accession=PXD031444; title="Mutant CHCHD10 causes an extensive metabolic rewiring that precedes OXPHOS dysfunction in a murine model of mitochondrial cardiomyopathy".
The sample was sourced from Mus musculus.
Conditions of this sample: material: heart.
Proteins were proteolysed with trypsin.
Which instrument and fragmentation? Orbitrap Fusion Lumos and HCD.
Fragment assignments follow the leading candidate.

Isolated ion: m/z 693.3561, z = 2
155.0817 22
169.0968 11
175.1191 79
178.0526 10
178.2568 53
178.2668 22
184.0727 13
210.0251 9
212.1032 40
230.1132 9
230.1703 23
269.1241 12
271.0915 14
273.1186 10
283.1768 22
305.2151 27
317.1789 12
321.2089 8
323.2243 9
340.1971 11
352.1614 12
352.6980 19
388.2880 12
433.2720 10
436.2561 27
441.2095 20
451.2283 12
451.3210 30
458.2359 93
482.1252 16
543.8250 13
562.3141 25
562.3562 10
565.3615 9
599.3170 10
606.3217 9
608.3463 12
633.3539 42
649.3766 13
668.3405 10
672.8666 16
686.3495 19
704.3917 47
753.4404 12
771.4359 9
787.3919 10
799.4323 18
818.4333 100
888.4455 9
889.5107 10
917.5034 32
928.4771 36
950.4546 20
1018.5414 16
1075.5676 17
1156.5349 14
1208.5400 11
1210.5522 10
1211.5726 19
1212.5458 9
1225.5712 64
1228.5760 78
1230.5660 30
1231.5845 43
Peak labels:
m/z 175.1191: y1
m/z 458.2359: y4
m/z 787.3919: y7
m/z 950.4546: y8
m/z 436.2561: b1
m/z 599.3170: b2
m/z 686.3495: b3
m/z 799.4323: b4
m/z 928.4771: b5
m/z 273.1186: y2-NH3
m/z 441.2095: y4-NH3
m/z 668.3405: b3-H2O
m/z 771.4359: a4
m/z 305.2151: whole tag
Possible peptides:
1. (tmtpro)-MYSIEPADR (0.99)
Calculated mass: 1384.6981 Da
Error: -0.4 ppm
Matched intensity: 26%
Backbone bonds with an ion: 6 of 8
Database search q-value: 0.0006
Protein: Ubiquitin-like modifier-activating enzyme 6 (Uba6, Q8C7R4)
Residues: 872-880
Neutral mass: 1384.698 Da
Stretches of unproven order: P6-D8